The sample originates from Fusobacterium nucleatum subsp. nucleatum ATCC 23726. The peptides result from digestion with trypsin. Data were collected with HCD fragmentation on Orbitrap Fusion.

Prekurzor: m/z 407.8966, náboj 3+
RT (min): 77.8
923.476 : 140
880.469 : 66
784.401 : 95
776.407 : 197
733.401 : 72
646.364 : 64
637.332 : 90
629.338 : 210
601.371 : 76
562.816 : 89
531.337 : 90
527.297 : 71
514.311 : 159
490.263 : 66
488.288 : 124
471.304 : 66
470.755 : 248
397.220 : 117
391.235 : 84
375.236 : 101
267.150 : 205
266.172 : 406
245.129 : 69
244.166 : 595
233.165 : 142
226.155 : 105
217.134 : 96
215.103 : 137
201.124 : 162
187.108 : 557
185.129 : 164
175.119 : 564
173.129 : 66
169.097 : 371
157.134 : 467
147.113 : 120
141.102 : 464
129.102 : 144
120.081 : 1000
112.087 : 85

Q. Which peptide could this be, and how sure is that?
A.
1. PAIFFDTVRR: confident, 99%

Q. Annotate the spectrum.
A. 175.119: y1, 531.337: y4, 266.172: y4^2+, 646.364: y5, 397.220: y6^2+, 470.755: y7^2+, 527.297: y8^2+, 562.816: y9^2+, 169.097: b2, 514.311: y4-NH3, 629.338: y5-NH3, 776.407: y6-NH3, 923.476: y7-NH3, 141.102: a2, 157.134: internal AI-CO, 173.129: internal TV-CO, 185.129: internal AI, 201.124: internal TV, 112.087: imm. R-NH3, 120.081: imm. F

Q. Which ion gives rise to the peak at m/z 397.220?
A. For m/z 397.220, the assignment is y6^2+: the last 6 residues (FDTVRR), charge 2+.

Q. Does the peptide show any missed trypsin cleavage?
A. Missed sites: 1, after R9.